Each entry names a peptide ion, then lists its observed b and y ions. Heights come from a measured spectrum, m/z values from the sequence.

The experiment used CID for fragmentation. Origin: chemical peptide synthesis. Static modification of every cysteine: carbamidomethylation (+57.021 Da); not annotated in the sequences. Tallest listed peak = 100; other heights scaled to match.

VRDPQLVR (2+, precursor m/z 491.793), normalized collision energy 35
175.119 7 "y1"
234.632 1 "b4²⁺"
256.177 5 "b2"
258.169 1 "y4²⁺"
274.187 8 "y2"
298.661 1 "b5²⁺"
306.695 1 "y5²⁺"
355.203 2 "b6²⁺"
364.208 1 "y6²⁺"
371.204 64 "b3"
387.271 1 "y3"
404.737 1 "b7²⁺"
442.259 1 "y7²⁺"
468.257 1 "b4"
515.330 1 "y4"
596.315 4 "b5"
612.383 100 "y5"
709.399 12 "b6"
727.410 10 "y6"
808.468 14 "b7"
883.511 1 "y7"

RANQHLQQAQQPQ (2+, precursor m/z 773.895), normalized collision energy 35
228.146 1 "b2"
244.129 8 "y2"
342.188 1 "b3"
360.699 1 "b6²⁺"
372.188 3 "y3"
424.728 1 "b7²⁺"
470.247 3 "b4"
488.757 3 "b8²⁺"
500.246 1 "y4"
524.276 5 "b9²⁺"
539.275 1 "y9²⁺"
571.283 2 "y5"
588.305 17 "b10²⁺"
607.306 7 "b5"
652.334 100 "b11²⁺"
660.326 1 "y11²⁺"
695.845 1 "y12²⁺"
699.342 3 "y6"
700.861 5 "b12²⁺"
720.390 16 "b6"
827.401 3 "y7"
848.449 13 "b7"
940.485 2 "y8"
976.507 11 "b8"
1047.544 12 "b9"
1077.544 3 "y9"
1175.603 18 "b10"
1205.602 1 "y10"
1303.661 36 "b11"
1319.645 1 "y11"

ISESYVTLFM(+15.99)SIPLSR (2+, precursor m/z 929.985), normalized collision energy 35
262.151 1 "y2"
330.166 1 "b3"
375.235 1 "y3"
417.198 1 "b4"
472.288 100 "y4"
540.299 1 "y9²⁺"
580.261 1 "b5"
585.372 9 "y5"
590.823 1 "y10²⁺"
640.358 1 "y11²⁺"
672.404 12 "y6"
679.330 3 "b6"
721.889 1 "y12²⁺"
765.405 1 "y13²⁺"
780.377 2 "b7"
819.439 12 "y7"
829.927 3 "y14²⁺"
873.443 1 "y15²⁺"
893.461 7 "b8"
966.508 28 "y8"
1040.530 5 "b9"
1079.592 9 "y9"
1180.639 23 "y10"
1187.565 7 "b10"
1274.597 4 "b11"
1279.708 8 "y11"
1387.681 27 "b12"
1442.771 1 "y12"
1484.734 1 "b13"
1529.803 1 "y13"
1597.818 1 "b14"
1658.846 1 "y14"
1684.850 1 "b15"
1745.878 1 "y15"

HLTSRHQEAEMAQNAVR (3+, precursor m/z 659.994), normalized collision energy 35
220.119 1 "b4²⁺"
230.137 1 "y4²⁺"
251.150 12 "b2"
274.187 1 "y2"
294.167 1 "y5²⁺"
298.169 1 "b5²⁺"
345.224 1 "y3"
352.198 1 "b3"
395.205 1 "y7²⁺"
430.728 2 "b7²⁺"
439.230 1 "b4"
459.267 2 "y4"
495.245 8 "y9²⁺"
495.249 8 "b8²⁺"
530.768 7 "b9²⁺"
559.767 1 "y10²⁺"
587.326 7 "y5"
595.289 16 "b10²⁺"
595.331 16 "b5"
623.796 3 "y11²⁺"
658.363 1 "y6"
692.325 2 "y12²⁺"
696.328 6 "b12²⁺"
732.390 2 "b6"
760.357 3 "b13²⁺"
770.376 1 "y13²⁺"
789.404 7 "y7"
813.892 10 "y14²⁺"
817.379 1 "b14²⁺"
852.897 4 "b15²⁺"
860.449 1 "b7"
864.416 100 "y15²⁺"
902.431 4 "b16²⁺"
918.446 4 "y8"
920.958 30 "y16²⁺"
989.483 6 "y9"
989.491 6 "b8"
1060.528 1 "b9"
1118.526 2 "y10"
1189.571 1 "b10"
1246.584 1 "y11"
1320.611 1 "b11"
1383.643 1 "y12"
1391.648 1 "b12"

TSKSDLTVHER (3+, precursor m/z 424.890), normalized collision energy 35
159.095 1 "b3²⁺"
175.119 15 "y1"
189.087 10 "b2"
202.611 1 "b4²⁺"
221.114 41 "y3²⁺"
260.124 1 "b5²⁺"
270.648 24 "y4²⁺"
304.162 25 "y2"
316.666 4 "b6²⁺"
317.182 4 "b3"
321.172 17 "y5²⁺"
367.190 6 "b7²⁺"
377.714 70 "y6²⁺"
404.214 71 "b4"
416.724 5 "b8²⁺"
435.227 12 "y7²⁺"
441.220 100 "y3"
478.743 48 "y8²⁺"
485.254 12 "b9²⁺"
519.241 45 "b5"
540.289 42 "y4"
542.791 60 "y9²⁺"
549.775 8 "b10²⁺"
586.307 14 "y10²⁺"
632.325 13 "b6"
641.337 14 "y5"
733.373 16 "b7"
754.421 3 "y6"
832.441 5 "b8"
869.448 4 "y7"
956.480 3 "y8"
969.500 1 "b9"

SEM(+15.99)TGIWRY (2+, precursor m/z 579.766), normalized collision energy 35
182.081 21 "y1"
217.082 30 "b2"
319.176 1 "y4²⁺"
338.182 49 "y2"
364.117 13 "b3"
398.211 21 "y6²⁺"
465.165 21 "b4"
471.729 78 "y7²⁺"
489.229 96 "b8²⁺"
522.186 56 "b5"
524.262 100 "y3"
536.250 5 "y8²⁺"
635.271 28 "b6"
637.346 24 "y4"
694.367 37 "y5"
795.415 44 "y6"
821.350 13 "b7"
942.450 42 "y7"
977.451 37 "b8"